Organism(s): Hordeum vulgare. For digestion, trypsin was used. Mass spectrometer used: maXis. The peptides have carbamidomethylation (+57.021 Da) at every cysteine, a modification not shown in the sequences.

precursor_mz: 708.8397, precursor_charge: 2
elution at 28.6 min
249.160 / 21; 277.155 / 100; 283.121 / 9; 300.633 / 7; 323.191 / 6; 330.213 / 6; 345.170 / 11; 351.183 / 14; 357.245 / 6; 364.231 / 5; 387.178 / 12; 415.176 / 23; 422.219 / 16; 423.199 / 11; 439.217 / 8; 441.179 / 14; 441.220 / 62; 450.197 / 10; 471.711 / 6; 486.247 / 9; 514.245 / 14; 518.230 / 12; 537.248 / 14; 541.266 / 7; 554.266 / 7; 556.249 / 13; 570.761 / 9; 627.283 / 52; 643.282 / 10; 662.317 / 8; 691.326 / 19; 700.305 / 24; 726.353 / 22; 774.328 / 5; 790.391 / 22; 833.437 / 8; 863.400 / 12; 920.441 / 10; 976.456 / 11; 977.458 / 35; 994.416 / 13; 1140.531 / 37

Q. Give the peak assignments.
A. 249.160: a2 | 277.155: b2 | 351.183: internal GGHV | 415.176: internal YGGH | 422.219: b8-18^2 | 423.199: y7-18^2 | 441.220: y3 | 554.266: b5 | 556.249: y4 | 570.761: y10^2 | 627.283: y5 | 691.326: b6 | 726.353: y6 | 790.391: b7 | 863.400: y7 | 920.441: y8 | 976.456: b9 | 977.458: y9 | 1140.531: y10

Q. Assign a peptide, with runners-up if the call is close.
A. YIYGGHVADYMK
Estimated probability: 99%